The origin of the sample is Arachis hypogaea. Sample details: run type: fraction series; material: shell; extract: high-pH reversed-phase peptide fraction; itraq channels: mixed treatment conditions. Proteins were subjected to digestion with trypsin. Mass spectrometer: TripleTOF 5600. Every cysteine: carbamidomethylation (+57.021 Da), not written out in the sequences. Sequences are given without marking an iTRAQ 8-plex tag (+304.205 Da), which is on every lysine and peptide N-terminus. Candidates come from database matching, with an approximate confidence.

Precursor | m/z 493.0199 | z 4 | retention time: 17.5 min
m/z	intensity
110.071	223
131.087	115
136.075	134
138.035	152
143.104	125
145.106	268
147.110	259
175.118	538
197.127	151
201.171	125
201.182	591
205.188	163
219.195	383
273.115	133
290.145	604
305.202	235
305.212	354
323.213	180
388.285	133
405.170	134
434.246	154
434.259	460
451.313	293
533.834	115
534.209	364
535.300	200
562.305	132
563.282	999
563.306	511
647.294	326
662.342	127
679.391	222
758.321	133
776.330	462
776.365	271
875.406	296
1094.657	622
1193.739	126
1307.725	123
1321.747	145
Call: EEVKVEIEDDR (secure, 99%)
Chemical formula: C70[13C]14H141N21[15N]2O30
Mass error: -6.1 ppm
Intensity explained: 49%
Bonds covered: 10 of 10
Measured neutral mass: 1968.050 Da
Residues whose order the peaks leave open: none
Peak assignments: y1 (175.118), y2-NH3 (273.115), y2 (290.145), intact tag (305.212), y3 (405.170), b1 (434.259), y4 (534.209), a2 (535.300), b2 (563.306), y5 (647.294), y6-H2O (758.321), y6 (776.330), y7 (875.406), b4 (1094.657), b5 (1193.739), y8 (1307.725)